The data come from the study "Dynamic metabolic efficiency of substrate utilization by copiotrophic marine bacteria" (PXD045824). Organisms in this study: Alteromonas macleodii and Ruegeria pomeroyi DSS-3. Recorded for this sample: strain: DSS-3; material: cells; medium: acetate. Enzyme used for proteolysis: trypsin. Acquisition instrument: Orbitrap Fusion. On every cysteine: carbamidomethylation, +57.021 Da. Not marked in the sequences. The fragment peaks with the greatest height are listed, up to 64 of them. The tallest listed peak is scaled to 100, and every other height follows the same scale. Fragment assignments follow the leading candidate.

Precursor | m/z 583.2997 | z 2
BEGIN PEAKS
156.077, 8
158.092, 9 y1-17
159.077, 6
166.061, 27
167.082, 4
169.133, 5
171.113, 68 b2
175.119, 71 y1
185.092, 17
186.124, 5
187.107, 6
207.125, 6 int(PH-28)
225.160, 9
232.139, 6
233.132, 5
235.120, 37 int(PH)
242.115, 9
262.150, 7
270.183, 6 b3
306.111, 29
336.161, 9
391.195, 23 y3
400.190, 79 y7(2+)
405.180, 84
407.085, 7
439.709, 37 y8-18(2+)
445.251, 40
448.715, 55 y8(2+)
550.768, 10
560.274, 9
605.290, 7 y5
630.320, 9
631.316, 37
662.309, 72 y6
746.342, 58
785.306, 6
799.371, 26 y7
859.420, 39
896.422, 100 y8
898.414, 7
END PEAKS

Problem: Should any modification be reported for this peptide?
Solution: No, nothing to report.

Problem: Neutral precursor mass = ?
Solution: Taking the proton mass 1.00728 off the m/z and then multiplying by 2 gives 1164.585 Da.

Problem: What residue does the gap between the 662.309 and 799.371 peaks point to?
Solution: The step is 137.062; histidine (H) has residue mass 137.059 and matches it.

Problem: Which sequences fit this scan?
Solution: AVVPHGVDTDR
Match probability: 99%
Likely interfering peptide: TGM(ox)LDADGNVR, charge 2, m/z 582.77; its peaks: b2 159.077, b3 306.111, y4 445.251, y6 631.316, y7 746.342